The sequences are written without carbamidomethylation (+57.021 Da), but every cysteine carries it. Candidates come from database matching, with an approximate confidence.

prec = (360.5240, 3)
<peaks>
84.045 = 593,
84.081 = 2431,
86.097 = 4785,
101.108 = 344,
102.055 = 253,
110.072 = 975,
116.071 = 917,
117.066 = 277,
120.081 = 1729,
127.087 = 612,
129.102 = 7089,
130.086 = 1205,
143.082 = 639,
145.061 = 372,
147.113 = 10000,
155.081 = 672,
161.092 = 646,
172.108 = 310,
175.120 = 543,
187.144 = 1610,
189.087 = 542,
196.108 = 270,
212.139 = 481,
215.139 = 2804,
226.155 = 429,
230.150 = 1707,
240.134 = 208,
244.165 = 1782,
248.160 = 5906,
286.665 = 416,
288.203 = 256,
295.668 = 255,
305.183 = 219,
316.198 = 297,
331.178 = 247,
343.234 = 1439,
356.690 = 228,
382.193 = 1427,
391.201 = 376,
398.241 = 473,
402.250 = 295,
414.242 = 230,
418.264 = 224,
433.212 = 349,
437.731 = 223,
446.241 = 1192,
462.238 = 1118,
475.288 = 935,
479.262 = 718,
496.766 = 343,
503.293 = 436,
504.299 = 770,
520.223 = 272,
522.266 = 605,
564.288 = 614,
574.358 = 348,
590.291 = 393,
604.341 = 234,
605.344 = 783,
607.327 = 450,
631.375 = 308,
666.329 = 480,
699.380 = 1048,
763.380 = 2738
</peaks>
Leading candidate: STKPGFAM[Oxidation]PK - 99%
Mods: oxidation on M8; Elemental formula: C48H78N12O14S; Calculated monoisotopic mass: 1078.5481 Da; Bond coverage: 8 of 9; Source protein: Protein AHNAK2 (AHNAK2, Q8IVF2); Location: 5016-5025; Protein's organism: Homo sapiens; Precursor neutral mass: 1078.550 Da; Order taken from the database: G5-F6
Fragment assignments:
<peaks>
84.045 = 593 <none>,
84.081 = 2431 <imm(K-NH3)>,
86.097 = 4785 <none>,
101.108 = 344 <imm(K)>,
102.055 = 253 <none>,
110.072 = 975 <none>,
116.071 = 917 <none>,
117.066 = 277 <none>,
120.081 = 1729 <imm(F)>,
127.087 = 612 <none>,
129.102 = 7089 <y1-H2O>,
130.086 = 1205 <y1-NH3>,
143.082 = 639 <none>,
145.061 = 372 <none>,
147.113 = 10000 <y1>,
155.081 = 672 <none>,
161.092 = 646 <a2>,
172.108 = 310 <none>,
175.120 = 543 <none>,
187.144 = 1610 <none>,
189.087 = 542 <b2>,
196.108 = 270 <none>,
212.139 = 481 <none>,
215.139 = 2804 <none>,
226.155 = 429 <y2-H2O>,
230.150 = 1707 <none>,
240.134 = 208 <none>,
244.165 = 1782 <y2>,
248.160 = 5906 <none>,
286.665 = 416 <none>,
288.203 = 256 <none>,
295.668 = 255 <none>,
305.183 = 219 <none>,
316.198 = 297 <none>,
331.178 = 247 <none>,
343.234 = 1439 <none>,
356.690 = 228 <none>,
382.193 = 1427 <y7++>,
391.201 = 376 <y3>,
398.241 = 473 <y4-CH4SO>,
402.250 = 295 <none>,
414.242 = 230 <y8-CH4SO++>,
418.264 = 224 <none>,
433.212 = 349 <none>,
437.731 = 223 <y8-NH3++>,
446.241 = 1192 <y8++>,
462.238 = 1118 <y4>,
475.288 = 935 <none>,
479.262 = 718 <none>,
496.766 = 343 <y9++>,
503.293 = 436 <none>,
504.299 = 770 <none>,
520.223 = 272 <internal PGFAM[Oxidation]>,
522.266 = 605 <none>,
564.288 = 614 <none>,
574.358 = 348 <none>,
590.291 = 393 <none>,
604.341 = 234 <none>,
605.344 = 783 <none>,
607.327 = 450 <none>,
631.375 = 308 <none>,
666.329 = 480 <y6>,
699.380 = 1048 <y7-CH4SO>,
763.380 = 2738 <y7>
</peaks>
Probably mixed in: SGVGLGTK (2+, m/z 359.71): 145.061 (b2); 248.160 (y2); 305.183 (y3); 418.264 (y4); 475.288 (y5); 574.358 (y6); 631.375 (y7)

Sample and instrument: The sample originates from Homo sapiens. Fragmentation = HCD.